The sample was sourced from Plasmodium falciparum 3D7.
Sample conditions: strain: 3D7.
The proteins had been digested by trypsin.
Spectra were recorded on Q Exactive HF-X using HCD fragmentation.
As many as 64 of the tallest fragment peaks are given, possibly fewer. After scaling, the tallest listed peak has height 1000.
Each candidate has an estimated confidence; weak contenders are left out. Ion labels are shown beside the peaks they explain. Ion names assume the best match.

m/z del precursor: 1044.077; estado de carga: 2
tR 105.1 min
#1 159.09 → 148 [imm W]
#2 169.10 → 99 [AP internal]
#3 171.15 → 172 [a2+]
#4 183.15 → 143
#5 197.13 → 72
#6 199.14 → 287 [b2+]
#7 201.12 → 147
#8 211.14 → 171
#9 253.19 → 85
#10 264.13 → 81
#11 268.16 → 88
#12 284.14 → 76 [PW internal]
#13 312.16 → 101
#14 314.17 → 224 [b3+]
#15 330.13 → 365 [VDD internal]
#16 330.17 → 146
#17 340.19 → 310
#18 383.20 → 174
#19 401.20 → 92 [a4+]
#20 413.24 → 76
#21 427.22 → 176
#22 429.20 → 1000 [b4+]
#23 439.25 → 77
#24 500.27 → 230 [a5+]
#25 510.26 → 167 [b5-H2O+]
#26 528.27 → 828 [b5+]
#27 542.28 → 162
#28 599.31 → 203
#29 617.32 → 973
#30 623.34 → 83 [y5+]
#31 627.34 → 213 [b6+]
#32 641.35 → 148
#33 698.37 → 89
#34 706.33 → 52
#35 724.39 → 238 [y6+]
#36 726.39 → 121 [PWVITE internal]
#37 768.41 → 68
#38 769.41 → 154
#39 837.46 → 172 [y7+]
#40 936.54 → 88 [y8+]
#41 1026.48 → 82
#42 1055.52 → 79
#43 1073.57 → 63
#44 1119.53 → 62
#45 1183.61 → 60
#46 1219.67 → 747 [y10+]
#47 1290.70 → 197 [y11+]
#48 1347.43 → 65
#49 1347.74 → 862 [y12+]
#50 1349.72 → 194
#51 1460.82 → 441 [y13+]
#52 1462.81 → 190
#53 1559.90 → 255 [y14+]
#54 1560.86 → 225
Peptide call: VVDDVVIGAPWVITESFIK, probability 99%
Modifications: none
Molecular formula: C99H155N21O28
Theoretical neutral mass: 2086.1350 Da
Cleavages seen: 12 of 18
Organism: Plasmodium falciparum
Order not shown by the fragments: P10-W11, E15-K19